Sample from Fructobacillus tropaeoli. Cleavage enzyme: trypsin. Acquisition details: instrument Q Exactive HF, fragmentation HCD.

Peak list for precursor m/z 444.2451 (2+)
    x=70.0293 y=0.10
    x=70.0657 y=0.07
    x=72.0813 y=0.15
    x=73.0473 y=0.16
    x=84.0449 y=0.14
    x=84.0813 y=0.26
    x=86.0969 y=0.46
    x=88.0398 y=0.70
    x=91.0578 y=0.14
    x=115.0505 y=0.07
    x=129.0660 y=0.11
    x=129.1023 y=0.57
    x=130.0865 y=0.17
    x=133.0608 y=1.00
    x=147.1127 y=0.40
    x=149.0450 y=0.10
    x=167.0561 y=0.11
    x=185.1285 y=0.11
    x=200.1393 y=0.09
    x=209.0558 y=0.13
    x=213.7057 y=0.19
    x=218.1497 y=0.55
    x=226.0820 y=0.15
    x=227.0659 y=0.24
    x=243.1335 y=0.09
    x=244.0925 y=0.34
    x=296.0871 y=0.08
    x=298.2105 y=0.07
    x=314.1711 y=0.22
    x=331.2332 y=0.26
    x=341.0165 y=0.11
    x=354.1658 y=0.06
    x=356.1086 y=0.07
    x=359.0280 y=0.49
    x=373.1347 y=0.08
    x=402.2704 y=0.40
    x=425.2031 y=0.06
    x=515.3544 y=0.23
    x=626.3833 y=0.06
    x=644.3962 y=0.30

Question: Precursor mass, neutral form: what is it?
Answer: First m/z − 1.00728, then × 2: 886.476 Da.

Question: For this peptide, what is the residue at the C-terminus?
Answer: Lysine, K.

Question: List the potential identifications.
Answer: DQELALAK
Confidence: 99%

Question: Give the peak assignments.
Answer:
147.1127: y1
218.1497: y2
331.2332: y3
402.2704: y4
515.3544: y5
644.3962: y6
244.0925: b2
373.1347: b3
129.1023: y1-H2O
130.0865: y1-NH3
200.1393: y2-H2O
626.3833: y6-H2O
226.0820: b2-H2O
227.0659: b2-NH3
356.1086: b3-NH3
88.0398: a1
185.1285: int(LA)
243.1335: int(EL)
298.2105: int(LAL)
314.1711: int(ELA)
84.0449: Imm-E-H2O
84.0813: Imm-K-NH3
86.0969: Imm-L/I

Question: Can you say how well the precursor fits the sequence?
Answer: Since the calculated m/z is 444.2453, the error works out to -0.4 ppm.

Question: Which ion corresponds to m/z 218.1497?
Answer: The ion y2 gives the peak at m/z 218.1497; it corresponds to the last 2 residues (AK), charge 1+.

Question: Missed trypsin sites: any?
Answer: No site was missed.

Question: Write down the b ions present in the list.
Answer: b2 and b3.